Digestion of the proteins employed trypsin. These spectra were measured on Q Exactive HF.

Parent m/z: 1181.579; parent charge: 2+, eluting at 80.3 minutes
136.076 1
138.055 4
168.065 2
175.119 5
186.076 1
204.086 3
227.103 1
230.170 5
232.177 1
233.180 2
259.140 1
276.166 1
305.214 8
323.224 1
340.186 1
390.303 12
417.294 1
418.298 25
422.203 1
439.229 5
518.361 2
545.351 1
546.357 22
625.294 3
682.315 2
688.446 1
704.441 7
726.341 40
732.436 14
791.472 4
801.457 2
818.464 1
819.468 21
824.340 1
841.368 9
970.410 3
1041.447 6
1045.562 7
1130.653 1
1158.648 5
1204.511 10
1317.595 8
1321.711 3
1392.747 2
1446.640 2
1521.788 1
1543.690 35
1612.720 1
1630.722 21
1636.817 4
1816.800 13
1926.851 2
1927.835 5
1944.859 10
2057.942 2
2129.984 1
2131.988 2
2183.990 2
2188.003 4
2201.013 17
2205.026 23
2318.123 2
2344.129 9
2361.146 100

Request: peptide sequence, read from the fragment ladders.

The neutral mass is 2361.143 Da for the 2+ precursor at m/z 1181.579.

For the y series, read from the C-terminus and start from water plus a proton (19.018):
y1 175.119: +156.101 = R
y2 276.166: +101.047 = T
y3 439.229: +163.063 = Y
y(n) 625.294: +186.065 = maybe W, or A + D, or E + G; order not shown
y(n) 726.341: +101.047 = T
y(n) 841.368: +115.027 = D
y(n) 970.410: +129.042 = E
y(n) 1041.447: +71.037 = A
y(n) 1204.511: +163.064 = Y
y(n) 1317.595: +113.084 = L/I
y(n) 1446.640: +129.045 = E
y(n) 1543.690: +97.050 = P
y(n) 1630.722: +87.032 = S
y(n) 1816.800: +186.078 = W
y(n) 1944.859: +128.059 = Q
MH+ exceeds the last y ion by 417.29, corresponding to L/I with the terminal +304.21

b series, read from the N-terminus, beginning at a proton (1.007):
b1 418.298: +417.291 = L/I with the terminal +304.21
b2 546.357: +128.059 = Q
b3 732.436: +186.079 = W
b4 819.468: +87.032 = S
b6 1045.562: +226.094 = maybe E + P; order not shown
b7 1158.648: +113.086 = L/I
b8 1321.711: +163.063 = Y
b9 1392.747: +71.036 = A
b10 1521.788: +129.041 = E
b11 1636.817: +115.029 = D

Together the steps give [+304.2071]-LQWSPELYAEDT[gap 186.065]YTR, with each open stretch written as its mass. Mass does not tell L from I, so L stands for either.

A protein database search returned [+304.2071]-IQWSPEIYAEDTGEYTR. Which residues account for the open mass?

The gap of 186.065 is GE, calculated 186.064.
Calculated mass 2361.145 Da; observed 2361.143 Da.

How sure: firm
Identified fragments: 136.08 immonium Y; 175.12 y1; 227.10 PE internal; 259.14 y2-NH3; 276.17 y2; 305.21 tag ion; 340.19 PEI internal; 390.30 a1; 418.30 b1; 422.20 y3-NH3; 439.23 y3; 518.36 a2; 546.36 b2; 625.29 y5; 704.44 a3; 726.34 y6; 732.44 b3; 791.47 a4; 801.46 b4-H2O; 819.47 b4; 824.34 y7-NH3; 841.37 y7; 970.41 y8; 1041.45 y9; 1045.56 b6; 1130.65 a7; 1158.65 b7; 1204.51 y10; 1317.60 y11; 1321.71 b8; 1392.75 b9; 1446.64 y12; 1521.79 b10; 1543.69 y13; 1612.72 y14-H2O; 1630.72 y14; 1636.82 b11; 1816.80 y15; 1926.85 y16-H2O; 1927.84 y16-NH3; 1944.86 y16